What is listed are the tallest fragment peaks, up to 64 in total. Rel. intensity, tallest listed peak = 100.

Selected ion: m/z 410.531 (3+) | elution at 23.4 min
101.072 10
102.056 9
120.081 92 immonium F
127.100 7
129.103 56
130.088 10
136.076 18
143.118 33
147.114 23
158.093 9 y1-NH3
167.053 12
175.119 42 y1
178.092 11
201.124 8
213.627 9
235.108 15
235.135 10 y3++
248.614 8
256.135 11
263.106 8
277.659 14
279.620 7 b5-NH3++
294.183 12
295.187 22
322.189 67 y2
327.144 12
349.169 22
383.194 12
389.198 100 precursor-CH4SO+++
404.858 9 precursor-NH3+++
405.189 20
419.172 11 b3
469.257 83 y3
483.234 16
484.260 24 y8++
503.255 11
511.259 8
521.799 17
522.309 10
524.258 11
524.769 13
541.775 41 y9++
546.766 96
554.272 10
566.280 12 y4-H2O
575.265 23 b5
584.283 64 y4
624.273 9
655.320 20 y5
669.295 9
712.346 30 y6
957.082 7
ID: M[Oxidation]DRVGADFFR
Confidence: 99%
Calculated mass: 1228.5659 Da
Intensity explained: 53%
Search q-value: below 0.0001
Neutral mass: 1228.571 Da
Order not shown by the fragments: none

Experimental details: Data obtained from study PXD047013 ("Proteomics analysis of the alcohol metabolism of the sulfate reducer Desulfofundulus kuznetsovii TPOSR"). Organism: Desulfofundulus sp. TPOSR. The sample: strain: TPOSR (DSM 110707); genome: GCF_011393055.1; material: cells; treatment: lactate (20 mM) as electron donor; time: mid-exponential phase. Proteins were proteolysed with trypsin. Instrument = Orbitrap Exploris 480; fragmentation = HCD.